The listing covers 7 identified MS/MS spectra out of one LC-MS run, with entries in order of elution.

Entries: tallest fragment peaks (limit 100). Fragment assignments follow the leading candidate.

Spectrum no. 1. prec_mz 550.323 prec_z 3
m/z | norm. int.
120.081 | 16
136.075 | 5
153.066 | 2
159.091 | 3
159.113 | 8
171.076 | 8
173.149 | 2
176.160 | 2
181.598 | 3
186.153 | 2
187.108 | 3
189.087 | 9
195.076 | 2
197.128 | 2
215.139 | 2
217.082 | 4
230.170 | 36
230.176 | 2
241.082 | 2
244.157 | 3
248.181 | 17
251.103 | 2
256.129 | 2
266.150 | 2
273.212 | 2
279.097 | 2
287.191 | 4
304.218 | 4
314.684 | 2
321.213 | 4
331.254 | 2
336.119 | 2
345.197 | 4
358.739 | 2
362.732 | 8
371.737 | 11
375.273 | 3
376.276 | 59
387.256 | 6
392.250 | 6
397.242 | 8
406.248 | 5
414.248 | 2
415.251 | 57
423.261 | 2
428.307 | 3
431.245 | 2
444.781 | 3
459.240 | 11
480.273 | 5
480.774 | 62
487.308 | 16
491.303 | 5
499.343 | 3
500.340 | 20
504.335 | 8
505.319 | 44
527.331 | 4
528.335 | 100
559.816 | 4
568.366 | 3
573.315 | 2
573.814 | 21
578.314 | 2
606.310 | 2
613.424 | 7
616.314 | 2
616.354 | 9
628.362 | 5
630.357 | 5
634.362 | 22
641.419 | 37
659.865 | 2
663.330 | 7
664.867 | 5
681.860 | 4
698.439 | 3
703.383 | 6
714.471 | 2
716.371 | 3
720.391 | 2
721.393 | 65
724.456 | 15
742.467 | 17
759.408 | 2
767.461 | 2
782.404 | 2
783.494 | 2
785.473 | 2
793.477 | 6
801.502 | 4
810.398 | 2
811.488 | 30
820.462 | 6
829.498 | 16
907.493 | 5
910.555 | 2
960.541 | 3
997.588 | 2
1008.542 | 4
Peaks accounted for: {"376.276": "y1 +K(tmt)", "505.319": "y2 +E", "634.362": "y3 +E", "721.393": "y4 +S", "820.462": "y5 +V", "907.493": "y6 +S", "1008.542": "y7 +T", "287.191": "b1 +(tmt)-G", "415.251": "b2 +Q", "528.335": "b3 +L", "641.419": "b4 +L", "742.467": "b5 +T", "829.498": "b6 +S", "487.308": "y2-H2O", "244.157": "y2-H2O++", "616.354": "y3-H2O", "703.383": "y4-H2O", "397.242": "b2-H2O", "724.456": "b5-H2O", "811.488": "b6-H2O", "910.555": "b7-H2O", "997.588": "b8-H2O", "387.256": "a2", "500.340": "a3", "613.424": "a4", "714.471": "a5", "801.502": "a6", "159.113": "internal SV-CO", "171.076": "internal TS-H2O", "187.108": "internal SV", "189.087": "internal TS", "197.128": "internal LT-H2O", "215.139": "internal LT", "217.082": "internal SE", "230.170": "intact tag"}
Top candidate: (tmt)-GQLLTSVSEEK(tmt) (99%)
PTMs: a TMT 6/10/11-plex tag on the N-terminus and a TMT 6/10/11-plex tag on K11; Molecular formula: C66[13C]8H127N15[15N]2O24; Bonds covered: 10 of 10; Precursor neutral mass: 1647.947 Da; Residues the ladder does not order: none

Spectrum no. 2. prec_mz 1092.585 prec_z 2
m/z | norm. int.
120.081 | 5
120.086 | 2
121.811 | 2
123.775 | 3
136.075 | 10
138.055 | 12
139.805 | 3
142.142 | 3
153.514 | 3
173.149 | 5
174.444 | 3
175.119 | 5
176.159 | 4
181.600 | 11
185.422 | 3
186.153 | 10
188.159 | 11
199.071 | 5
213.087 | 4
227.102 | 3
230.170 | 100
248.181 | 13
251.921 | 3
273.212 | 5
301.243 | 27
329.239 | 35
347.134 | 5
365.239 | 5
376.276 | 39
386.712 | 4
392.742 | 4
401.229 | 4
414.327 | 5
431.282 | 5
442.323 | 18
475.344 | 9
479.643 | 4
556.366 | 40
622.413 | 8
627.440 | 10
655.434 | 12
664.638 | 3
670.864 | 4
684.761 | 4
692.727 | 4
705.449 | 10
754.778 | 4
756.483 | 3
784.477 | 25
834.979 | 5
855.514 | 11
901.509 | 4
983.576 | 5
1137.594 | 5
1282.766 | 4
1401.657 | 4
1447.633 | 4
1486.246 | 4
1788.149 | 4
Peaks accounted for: {"376.276": "y1 +K(tmt)", "475.344": "y2 +V", "622.413": "y3 +F", "329.239": "b1 +(tmt)-V", "442.323": "b2 +L", "556.366": "b3 +N", "655.434": "b4 +V", "784.477": "b5 +E", "855.514": "b6 +A", "983.576": "b7 +Q", "705.449": "y4-CH4SO", "1137.594": "y8-CH4SO", "301.243": "a1", "414.327": "a2", "627.440": "a4", "756.483": "a5", "120.081": "immonium F", "230.170": "intact tag"}
Top candidate: (tmt)-VLNVEAQSTDEM(ox)FVK(tmt) (99%)
PTMs: a TMT 6/10/11-plex tag on the N-terminus, oxidation on M12 and a TMT 6/10/11-plex tag on K15; Molecular formula: C90[13C]8H160N20[15N]2O31S; Bonds covered: 10 of 14; Precursor neutral mass: 2183.155 Da; Residues the ladder does not order: S8-M12

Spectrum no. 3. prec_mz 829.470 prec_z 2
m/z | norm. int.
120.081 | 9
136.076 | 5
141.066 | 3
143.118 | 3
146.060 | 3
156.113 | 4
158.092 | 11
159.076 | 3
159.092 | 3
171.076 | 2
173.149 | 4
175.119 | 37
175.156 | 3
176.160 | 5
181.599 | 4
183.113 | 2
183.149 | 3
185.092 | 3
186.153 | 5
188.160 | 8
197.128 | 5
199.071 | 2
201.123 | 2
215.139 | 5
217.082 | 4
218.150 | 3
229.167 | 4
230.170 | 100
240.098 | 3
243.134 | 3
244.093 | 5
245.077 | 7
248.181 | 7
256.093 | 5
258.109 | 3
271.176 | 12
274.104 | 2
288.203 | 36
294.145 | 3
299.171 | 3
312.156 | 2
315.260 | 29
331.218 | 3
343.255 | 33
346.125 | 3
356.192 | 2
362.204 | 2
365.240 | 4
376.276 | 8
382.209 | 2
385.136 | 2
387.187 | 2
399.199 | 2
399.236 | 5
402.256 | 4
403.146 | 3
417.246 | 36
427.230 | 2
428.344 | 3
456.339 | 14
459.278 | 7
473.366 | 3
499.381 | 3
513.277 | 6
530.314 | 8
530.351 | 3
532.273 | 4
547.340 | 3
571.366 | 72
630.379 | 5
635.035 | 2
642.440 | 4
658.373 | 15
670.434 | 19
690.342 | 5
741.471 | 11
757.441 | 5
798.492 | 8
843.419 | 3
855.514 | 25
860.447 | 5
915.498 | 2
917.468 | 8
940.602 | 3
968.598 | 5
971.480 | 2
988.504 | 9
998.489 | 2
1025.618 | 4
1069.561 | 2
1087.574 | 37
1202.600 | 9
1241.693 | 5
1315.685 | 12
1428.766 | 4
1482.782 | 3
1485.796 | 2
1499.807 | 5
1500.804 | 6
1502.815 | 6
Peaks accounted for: {"175.119": "y1 +R", "288.203": "y2 +L", "417.246": "y3 +E", "532.273": "y4 +D", "690.342": "y6 +GT", "860.447": "y8 +GL", "917.468": "y9 +G", "988.504": "y10 +A", "1087.574": "y11 +V", "1202.600": "y12 +D", "1315.685": "y13 +L", "343.255": "b1 +(tmt)-L", "456.339": "b2 +L", "571.366": "b3 +D", "670.434": "b4 +V", "741.471": "b5 +A", "798.492": "b6 +G", "855.514": "b7 +G", "968.598": "b8 +L", "1025.618": "b9 +G", "1241.693": "b11 +TD", "158.092": "y1-NH3", "271.176": "y2-NH3", "399.236": "y3-H2O", "843.419": "y8-NH3", "971.480": "y10-NH3", "1069.561": "y11-H2O", "315.260": "a1", "428.344": "a2", "642.440": "a4", "940.602": "a8", "141.066": "internal GT-H2O", "159.076": "internal GT", "199.071": "internal TD-H2O", "215.139": "internal EL-CO", "217.082": "internal TD", "243.134": "internal EL", "245.077": "internal DE", "256.093": "internal GTD-H2O", "274.104": "internal GTD", "299.171": "internal AGGL", "346.125": "internal TDE", "387.187": "internal LGTD", "403.146": "internal GTDE", "230.170": "intact tag"}
Top candidate: (tmt)-LLDVAGGLGTDELR (99%)
PTMs: a TMT 6/10/11-plex tag on the N-terminus; Molecular formula: C69[13C]4H125N18[15N]O24; Bonds covered: 13 of 13; Precursor neutral mass: 1656.925 Da; Residues the ladder does not order: none

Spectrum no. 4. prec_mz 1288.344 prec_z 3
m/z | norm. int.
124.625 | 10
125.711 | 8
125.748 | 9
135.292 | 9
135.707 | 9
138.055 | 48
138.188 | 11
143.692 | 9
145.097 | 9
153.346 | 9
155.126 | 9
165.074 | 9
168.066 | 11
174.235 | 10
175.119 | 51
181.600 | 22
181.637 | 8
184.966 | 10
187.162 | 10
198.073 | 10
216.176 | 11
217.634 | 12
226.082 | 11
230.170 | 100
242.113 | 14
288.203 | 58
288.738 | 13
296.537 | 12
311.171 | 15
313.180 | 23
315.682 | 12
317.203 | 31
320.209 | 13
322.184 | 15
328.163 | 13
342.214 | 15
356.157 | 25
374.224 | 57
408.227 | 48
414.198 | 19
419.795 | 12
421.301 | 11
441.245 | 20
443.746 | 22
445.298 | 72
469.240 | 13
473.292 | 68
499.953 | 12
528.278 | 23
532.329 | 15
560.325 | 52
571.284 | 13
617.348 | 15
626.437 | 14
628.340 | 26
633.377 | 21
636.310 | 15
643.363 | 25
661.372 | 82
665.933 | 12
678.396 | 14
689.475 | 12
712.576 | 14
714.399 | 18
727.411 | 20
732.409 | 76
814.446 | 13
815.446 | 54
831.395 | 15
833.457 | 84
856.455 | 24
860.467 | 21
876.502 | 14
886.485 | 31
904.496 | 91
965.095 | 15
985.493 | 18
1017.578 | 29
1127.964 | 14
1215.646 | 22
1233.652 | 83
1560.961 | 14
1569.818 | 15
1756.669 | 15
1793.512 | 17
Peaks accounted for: {"175.119": "y1 +R", "288.203": "y2 +L", "317.203": "b1 +(tmt)-S", "374.224": "b2 +G", "473.292": "b3 +V", "560.325": "b4 +S", "661.372": "b5 +T", "732.409": "b6 +A", "833.457": "b7 +T", "904.496": "b8 +A", "1017.578": "b9 +I", "1233.652": "b11 +TD", "528.278": "y4-NH3", "628.340": "y5-CH4SO", "727.411": "y6-CH4SO", "856.455": "y7-CH4SO", "985.493": "y8-CH4SO", "643.363": "b5-H2O", "714.399": "b6-H2O", "815.446": "b7-H2O", "886.485": "b8-H2O", "1215.646": "b11-H2O", "445.298": "a3", "532.329": "a4", "633.377": "a5", "876.502": "a8", "242.113": "internal PSG", "356.157": "internal PSGN", "469.240": "internal PSGNL", "230.170": "intact tag"}
Top candidate: (tmt)-SGVSTATAITDIPSGNLAGSGEAGK(tmt)LEEVM(ox)QELR (90%)
PTMs: a TMT 6/10/11-plex tag on the N-terminus, a TMT 6/10/11-plex tag on K25 and oxidation on M30; Molecular formula: C157[13C]8H278N42[15N]2O59S; Bonds covered: 12 of 33; Precursor neutral mass: 3862.010 Da; Residues the ladder does not order: T10-D11, I12-E32

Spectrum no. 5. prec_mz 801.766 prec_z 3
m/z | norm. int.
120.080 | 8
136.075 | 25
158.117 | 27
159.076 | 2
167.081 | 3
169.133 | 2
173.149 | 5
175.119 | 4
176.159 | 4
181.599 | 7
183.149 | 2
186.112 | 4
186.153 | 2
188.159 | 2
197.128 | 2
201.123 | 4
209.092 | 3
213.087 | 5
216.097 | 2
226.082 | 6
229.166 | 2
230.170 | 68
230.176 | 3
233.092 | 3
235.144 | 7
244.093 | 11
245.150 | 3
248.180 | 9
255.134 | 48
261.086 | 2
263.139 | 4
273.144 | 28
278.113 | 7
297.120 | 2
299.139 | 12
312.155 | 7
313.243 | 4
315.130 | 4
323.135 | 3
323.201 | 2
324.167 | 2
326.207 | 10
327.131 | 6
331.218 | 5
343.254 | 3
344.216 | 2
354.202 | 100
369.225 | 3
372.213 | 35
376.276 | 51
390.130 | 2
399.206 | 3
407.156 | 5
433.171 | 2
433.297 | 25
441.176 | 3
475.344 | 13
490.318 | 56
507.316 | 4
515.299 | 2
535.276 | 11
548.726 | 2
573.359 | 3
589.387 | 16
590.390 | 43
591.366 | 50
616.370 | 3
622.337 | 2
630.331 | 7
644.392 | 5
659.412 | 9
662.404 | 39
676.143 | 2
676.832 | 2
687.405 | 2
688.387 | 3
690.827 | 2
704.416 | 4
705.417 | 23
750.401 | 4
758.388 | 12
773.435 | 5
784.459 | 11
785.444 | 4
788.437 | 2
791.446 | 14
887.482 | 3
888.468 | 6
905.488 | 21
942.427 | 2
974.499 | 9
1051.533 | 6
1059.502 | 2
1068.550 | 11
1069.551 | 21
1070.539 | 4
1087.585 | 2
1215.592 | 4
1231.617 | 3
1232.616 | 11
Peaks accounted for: {"376.276": "y1 +K(tmt)", "507.316": "y2 +M", "622.337": "y3 +D", "750.401": "y4 +Q", "887.482": "y14++", "331.218": "b1 +(tmt)-T", "515.299": "b3 +PS", "630.331": "b4 +D", "758.388": "b5 +Q", "1051.533": "b8-H2O", "230.170": "intact tag"}
Top candidate: (tmt)-TPSDQPVDIGTSLIQDMK(tmt) (90%)
PTMs: a TMT 6/10/11-plex tag on the N-terminus and a TMT 6/10/11-plex tag on K18; Molecular formula: C98[13C]8H177N23[15N]2O35S; Bonds covered: 8 of 17; Precursor neutral mass: 2402.276 Da; Residues the ladder does not order: P2-S3, P6-I14

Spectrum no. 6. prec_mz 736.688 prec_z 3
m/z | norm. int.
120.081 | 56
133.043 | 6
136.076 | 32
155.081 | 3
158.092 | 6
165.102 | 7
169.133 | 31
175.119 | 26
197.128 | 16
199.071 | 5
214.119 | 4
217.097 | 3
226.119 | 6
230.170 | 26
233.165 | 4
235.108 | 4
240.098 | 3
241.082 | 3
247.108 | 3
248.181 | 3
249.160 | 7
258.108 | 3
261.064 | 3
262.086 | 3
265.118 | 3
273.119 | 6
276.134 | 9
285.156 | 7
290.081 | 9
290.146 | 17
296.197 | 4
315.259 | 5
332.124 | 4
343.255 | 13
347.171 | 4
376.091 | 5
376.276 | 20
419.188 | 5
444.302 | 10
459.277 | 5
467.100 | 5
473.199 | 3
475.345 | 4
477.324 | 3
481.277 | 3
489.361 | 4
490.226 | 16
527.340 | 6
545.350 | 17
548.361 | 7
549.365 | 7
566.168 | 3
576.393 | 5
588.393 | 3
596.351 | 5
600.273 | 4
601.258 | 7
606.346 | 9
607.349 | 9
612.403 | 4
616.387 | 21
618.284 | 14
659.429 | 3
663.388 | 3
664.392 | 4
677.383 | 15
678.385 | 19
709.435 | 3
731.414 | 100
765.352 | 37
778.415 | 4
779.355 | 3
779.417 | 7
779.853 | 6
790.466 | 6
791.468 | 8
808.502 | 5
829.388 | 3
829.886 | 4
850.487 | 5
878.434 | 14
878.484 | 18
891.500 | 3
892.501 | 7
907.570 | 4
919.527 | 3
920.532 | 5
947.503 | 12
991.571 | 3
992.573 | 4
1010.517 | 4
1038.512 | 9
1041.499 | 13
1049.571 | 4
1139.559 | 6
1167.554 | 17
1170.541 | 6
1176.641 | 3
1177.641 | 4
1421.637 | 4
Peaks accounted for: {"175.119": "y1 +R", "290.146": "y2 +D", "419.188": "y3 +E", "490.226": "y4 +A", "618.284": "y5 +Q", "765.352": "y6 +F", "878.434": "y7 +L", "1041.499": "y8 +Y", "1170.541": "y9 +E", "343.255": "b1 +(tmt)-L", "444.302": "b2 +T", "545.350": "b3 +T", "616.387": "b4 +A", "731.414": "b5 +D", "878.484": "b6 +F", "1038.512": "b7 +C(cam)", "1167.554": "b8 +E", "158.092": "y1-NH3", "273.119": "y2-NH3", "473.199": "y4-NH3", "600.273": "y5-H2O", "601.258": "y5-NH3", "527.340": "b3-H2O", "315.259": "a1", "588.393": "a4", "850.487": "a6", "1010.517": "a7", "1139.559": "a8", "262.086": "internal C(cam)E-CO", "276.134": "internal FQ", "290.081": "internal C(cam)E", "347.171": "internal FQA", "120.081": "immonium F", "133.043": "immonium C(cam)", "136.076": "immonium Y", "230.170": "intact tag"}
Top candidate: (tmt)-LTTADFC(cam)EYLFQAEDR (99%)
PTMs: a TMT 6/10/11-plex tag on the N-terminus and carbamidomethylation on C7; Molecular formula: C95[13C]4H147N22[15N]O32S; Bonds covered: 15 of 15; Precursor neutral mass: 2207.042 Da; Residues the ladder does not order: none

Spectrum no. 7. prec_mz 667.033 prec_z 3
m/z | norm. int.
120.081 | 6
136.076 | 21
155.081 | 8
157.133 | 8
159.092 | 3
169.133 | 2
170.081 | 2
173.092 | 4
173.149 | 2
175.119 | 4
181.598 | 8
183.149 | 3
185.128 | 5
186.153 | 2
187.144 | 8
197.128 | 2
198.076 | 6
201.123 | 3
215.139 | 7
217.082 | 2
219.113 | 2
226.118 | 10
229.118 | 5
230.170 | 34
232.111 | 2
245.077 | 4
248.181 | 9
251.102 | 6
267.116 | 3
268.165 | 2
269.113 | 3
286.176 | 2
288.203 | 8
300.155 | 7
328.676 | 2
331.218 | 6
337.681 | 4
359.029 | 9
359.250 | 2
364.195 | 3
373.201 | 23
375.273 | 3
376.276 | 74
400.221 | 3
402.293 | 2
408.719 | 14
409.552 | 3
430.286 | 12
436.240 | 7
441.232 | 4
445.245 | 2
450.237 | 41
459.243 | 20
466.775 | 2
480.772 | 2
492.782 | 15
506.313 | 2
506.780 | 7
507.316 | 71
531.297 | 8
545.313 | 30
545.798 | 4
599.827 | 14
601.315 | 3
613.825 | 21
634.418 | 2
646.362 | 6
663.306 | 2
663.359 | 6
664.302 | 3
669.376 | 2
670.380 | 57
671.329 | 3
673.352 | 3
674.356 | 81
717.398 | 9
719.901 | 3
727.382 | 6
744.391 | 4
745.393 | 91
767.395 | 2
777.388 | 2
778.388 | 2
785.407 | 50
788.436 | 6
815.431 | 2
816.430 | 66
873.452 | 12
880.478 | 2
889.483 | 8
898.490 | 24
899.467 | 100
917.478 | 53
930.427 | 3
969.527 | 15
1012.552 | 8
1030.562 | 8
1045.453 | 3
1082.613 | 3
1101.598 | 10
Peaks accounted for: {"376.276": "y1 +K(tmt)", "507.316": "y2 +M", "670.380": "y3 +Y", "785.407": "y4 +D", "898.490": "y5 +L", "969.527": "y6 +A", "1082.613": "y7 +L", "331.218": "b1 +(tmt)-T", "430.286": "b2 +V", "545.313": "b3 +D", "674.356": "b4 +E", "745.393": "b5 +A", "816.430": "b6 +A", "917.478": "b7 +T", "1030.562": "b8 +L", "1101.598": "b9 +A", "359.250": "y1-NH3", "767.395": "y4-H2O", "880.478": "y5-H2O", "441.232": "y5-NH3++", "727.382": "b5-H2O", "899.467": "b7-H2O", "1012.552": "b8-H2O", "402.293": "a2", "646.362": "a4", "717.398": "a5", "788.436": "a6", "889.483": "a7", "155.081": "internal AT-H2O", "157.133": "internal LA-CO", "173.092": "internal AT", "185.128": "internal LA", "187.144": "internal TL-CO", "197.128": "internal TL-H2O", "201.123": "internal LD-CO", "215.139": "internal TL", "217.082": "internal DE-CO", "229.118": "internal LD", "245.077": "internal DE", "268.165": "internal ATL-H2O", "286.176": "internal ATL", "300.155": "internal ALD", "136.076": "immonium Y", "230.170": "intact tag"}
Top candidate: (tmt)-TVDEAATLALDYMK(tmt) (99%)
PTMs: a TMT 6/10/11-plex tag on the N-terminus and a TMT 6/10/11-plex tag on K14; Molecular formula: C83[13C]8H149N17[15N]2O28S; Bonds covered: 13 of 13; Precursor neutral mass: 1998.077 Da; Residues the ladder does not order: none

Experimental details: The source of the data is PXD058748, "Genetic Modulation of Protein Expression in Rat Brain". organism=Rattus norvegicus. Digestion of the proteins employed trypsin. Instrument: Orbitrap Fusion; fragmentation: HCD.